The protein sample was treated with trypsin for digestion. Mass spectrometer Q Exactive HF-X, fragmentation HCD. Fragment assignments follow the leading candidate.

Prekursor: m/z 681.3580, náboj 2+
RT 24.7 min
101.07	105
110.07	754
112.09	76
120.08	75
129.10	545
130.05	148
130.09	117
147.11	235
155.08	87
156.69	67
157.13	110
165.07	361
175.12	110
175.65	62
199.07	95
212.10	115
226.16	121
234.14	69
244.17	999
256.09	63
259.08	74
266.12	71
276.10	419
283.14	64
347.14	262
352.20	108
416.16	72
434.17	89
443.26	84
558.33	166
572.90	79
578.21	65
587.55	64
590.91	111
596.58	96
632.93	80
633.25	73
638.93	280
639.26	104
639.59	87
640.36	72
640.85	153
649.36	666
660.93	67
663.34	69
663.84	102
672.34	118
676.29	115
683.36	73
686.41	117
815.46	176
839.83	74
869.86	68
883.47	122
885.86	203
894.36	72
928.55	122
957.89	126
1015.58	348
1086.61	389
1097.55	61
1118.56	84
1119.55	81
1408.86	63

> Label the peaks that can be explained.
147.11 -> y1, 244.17 -> y2, 558.33 -> y6, 686.41 -> y7, 815.46 -> y8, 928.55 -> y9, 1015.58 -> y10, 1086.61 -> y11, 276.10 -> b2, 347.14 -> b3, 434.17 -> b4, 676.29 -> b6, 1118.56 -> b11, 129.10 -> y1-H2O, 130.09 -> y1-NH3, 226.16 -> y2-H2O, 212.10 -> b2-CH4SO, 259.08 -> b2-NH3, 283.14 -> b3-CH4SO, 416.16 -> b4-H2O, 649.36 -> parent-CH4SO++, 672.34 -> parent-H2O++, 101.07 -> imm(Q)

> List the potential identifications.
M(+15.99)QASIEKGGSLPK
Confidence: high
Other contenders: none found

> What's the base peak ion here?
For m/z 244.17, the assignment is y2: the last 2 residues (PK), charge 1+.

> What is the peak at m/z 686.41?
The signal at m/z 686.41 corresponds to y7, namely the last 7 residues (KGGSLPK), charge 1+.

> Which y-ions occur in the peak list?
y1, y2, y6, y7, y8, y9, y10 and y11.